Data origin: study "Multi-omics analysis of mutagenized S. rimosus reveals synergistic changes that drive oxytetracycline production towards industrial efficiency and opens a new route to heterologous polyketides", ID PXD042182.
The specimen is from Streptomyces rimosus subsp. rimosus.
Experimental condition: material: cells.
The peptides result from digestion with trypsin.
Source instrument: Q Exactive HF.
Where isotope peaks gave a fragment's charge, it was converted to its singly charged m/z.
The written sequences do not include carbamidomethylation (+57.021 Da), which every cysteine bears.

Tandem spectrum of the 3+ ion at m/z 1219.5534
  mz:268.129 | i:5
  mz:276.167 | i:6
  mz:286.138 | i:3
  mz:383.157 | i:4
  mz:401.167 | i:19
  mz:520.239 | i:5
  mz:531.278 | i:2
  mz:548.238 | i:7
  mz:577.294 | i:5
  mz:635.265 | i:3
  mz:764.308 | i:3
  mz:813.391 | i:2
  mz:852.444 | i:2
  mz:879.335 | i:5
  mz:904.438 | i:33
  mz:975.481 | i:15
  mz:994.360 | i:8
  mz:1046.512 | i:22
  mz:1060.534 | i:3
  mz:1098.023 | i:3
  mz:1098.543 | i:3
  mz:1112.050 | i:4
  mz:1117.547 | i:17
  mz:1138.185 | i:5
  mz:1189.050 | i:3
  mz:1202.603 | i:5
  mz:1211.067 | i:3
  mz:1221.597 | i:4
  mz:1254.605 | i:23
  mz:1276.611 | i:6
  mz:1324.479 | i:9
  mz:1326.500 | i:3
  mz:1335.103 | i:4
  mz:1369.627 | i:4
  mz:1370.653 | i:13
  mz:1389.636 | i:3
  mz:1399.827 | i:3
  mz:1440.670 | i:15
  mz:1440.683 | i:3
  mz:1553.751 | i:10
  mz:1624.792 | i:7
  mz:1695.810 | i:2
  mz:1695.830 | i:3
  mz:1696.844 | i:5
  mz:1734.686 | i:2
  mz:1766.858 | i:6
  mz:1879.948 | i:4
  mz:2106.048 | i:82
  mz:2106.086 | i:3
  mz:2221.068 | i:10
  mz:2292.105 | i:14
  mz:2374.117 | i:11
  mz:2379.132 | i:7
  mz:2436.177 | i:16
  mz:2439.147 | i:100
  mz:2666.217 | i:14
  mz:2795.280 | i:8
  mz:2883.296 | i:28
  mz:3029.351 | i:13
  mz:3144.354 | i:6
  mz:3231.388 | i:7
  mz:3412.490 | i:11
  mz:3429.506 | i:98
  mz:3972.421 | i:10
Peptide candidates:
* NIPTSDFSEDDGSADPELAAALADHAAAPTEATETR | confident
Theoretical neutral mass: 3655.6398 Da; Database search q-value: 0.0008; Species: Streptomyces rimosus; Measured neutral mass: 3655.638 Da
Assigned peaks: y2 (276.167); y5 (577.294); y8 (904.438); y9 (975.481); y10 (1046.512); y11 (1117.547); y12 (1254.605); y13 (1369.627); y14 (1440.670); y15 (1553.751); y16 (1624.792); y17 (1695.830); y18 (1766.858); y19 (1879.948); y21 (2106.048); y22 (2221.068); y23 (2292.105); y24 (2379.132); y25 (2436.177); y27 (2666.217); y28 (2795.280); y30 (3029.351); y31 (3144.354); y32 (3231.388); y34 (3429.506); y28-NH3++ (1389.636); y34-NH3 (3412.490); internal-PTS-H2O (268.129); internal-PTS (286.138); internal-PTSD (401.167); internal-PTSDF (548.238); internal-PTSDFS (635.265); y17 13C (1696.844)